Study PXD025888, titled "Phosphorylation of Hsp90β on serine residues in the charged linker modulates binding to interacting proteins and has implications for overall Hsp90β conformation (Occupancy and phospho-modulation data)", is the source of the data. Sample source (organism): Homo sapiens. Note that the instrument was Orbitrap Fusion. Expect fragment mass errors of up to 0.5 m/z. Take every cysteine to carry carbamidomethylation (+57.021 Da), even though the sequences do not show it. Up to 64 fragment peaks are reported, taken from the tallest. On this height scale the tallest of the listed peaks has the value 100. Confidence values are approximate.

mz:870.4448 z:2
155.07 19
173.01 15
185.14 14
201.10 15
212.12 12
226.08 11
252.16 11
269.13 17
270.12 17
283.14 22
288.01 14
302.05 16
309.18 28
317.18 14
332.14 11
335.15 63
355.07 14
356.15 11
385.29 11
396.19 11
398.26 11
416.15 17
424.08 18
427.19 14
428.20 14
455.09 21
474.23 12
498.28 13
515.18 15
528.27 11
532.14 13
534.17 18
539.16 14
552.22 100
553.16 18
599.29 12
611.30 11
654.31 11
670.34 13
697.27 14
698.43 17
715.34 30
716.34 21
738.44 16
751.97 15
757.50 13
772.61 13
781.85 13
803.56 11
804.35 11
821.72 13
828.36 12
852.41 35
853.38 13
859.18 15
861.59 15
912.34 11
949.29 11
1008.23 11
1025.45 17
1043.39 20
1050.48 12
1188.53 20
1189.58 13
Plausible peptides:
1. K(+8.01)TSASDVTNIYPGDAGK(+8.01)	very strong, 99%
Calculated mass: 1738.8708 Da | Precursor error: +2.4 ppm | Matched intensity: 36% | Bond coverage: 11 of 16 | Measured neutral mass: 1738.875 Da | Residues the ladder does not order: K1-T2, S3-A4, S5-V7, T8-N9
Annotated peaks:
155.07	y1
212.12	y2
283.14	y3
398.26	y4
455.09	y5
552.22	y6
715.34	y7
828.36	y8
1043.39	y10
751.97	y15^2+
396.19	b4
697.27	b7
912.34	b9
1025.45	b10
1188.53	b11
534.17	y6-18
861.59	precursor-18^2+
553.16	y6 M+1
1189.58	b11 M+1